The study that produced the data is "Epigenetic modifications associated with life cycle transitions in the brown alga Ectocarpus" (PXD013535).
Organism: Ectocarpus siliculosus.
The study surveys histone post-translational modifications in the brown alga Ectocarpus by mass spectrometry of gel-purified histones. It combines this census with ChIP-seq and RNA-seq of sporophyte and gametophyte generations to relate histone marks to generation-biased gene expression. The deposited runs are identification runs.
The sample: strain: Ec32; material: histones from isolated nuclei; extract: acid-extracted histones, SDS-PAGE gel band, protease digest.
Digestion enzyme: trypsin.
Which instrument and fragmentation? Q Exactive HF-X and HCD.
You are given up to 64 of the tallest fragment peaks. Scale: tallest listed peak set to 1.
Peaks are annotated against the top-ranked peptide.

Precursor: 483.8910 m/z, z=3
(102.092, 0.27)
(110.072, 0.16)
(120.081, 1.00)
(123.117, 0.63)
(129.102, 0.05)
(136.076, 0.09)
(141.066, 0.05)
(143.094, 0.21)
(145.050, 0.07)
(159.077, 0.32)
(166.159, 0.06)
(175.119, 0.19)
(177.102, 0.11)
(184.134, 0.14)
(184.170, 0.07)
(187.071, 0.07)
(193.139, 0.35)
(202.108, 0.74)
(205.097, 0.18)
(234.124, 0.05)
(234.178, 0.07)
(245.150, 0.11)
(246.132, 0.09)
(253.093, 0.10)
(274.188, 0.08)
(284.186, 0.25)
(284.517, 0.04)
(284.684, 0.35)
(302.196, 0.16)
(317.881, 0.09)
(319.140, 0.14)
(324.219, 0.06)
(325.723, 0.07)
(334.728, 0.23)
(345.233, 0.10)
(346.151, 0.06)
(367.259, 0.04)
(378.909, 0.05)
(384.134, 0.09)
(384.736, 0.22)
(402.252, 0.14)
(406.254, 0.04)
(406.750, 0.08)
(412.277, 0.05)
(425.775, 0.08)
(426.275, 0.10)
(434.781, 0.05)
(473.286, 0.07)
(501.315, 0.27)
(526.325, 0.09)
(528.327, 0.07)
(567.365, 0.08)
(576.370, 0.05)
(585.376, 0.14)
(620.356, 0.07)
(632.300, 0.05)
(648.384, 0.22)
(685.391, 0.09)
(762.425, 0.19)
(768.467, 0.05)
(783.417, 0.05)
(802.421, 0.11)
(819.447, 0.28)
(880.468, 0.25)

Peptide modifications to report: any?
Negative.

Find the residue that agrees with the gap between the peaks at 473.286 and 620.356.
The gap equals 147.070 and corresponds to phenylalanine (F), which has a residue mass of 147.068.

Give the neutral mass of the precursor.
Evaluating 3 × (m/z − 1.00728) gives 1448.651 Da.

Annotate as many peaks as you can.
  175.119 y1
  274.188 y2
  473.286 y4
  620.356 y5
  783.417 y6
  880.468 y7
  632.300 y10^2
  187.071 b2
  159.077 a2
  384.134 internal MDH
  110.072 imm. H
  120.081 imm. F
  136.076 imm. Y

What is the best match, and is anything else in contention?
* DAMDHPYFQAVR [secure, 99%]

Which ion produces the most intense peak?
m/z: 120.081 | Ion: imm. F | Description: the immonium ion of phenylalanine

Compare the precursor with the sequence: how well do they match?
The theoretical m/z is 483.8908, which gives an error of +0.3 ppm.

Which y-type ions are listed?
y1, y2, y4, y5, y6, y7 and y10.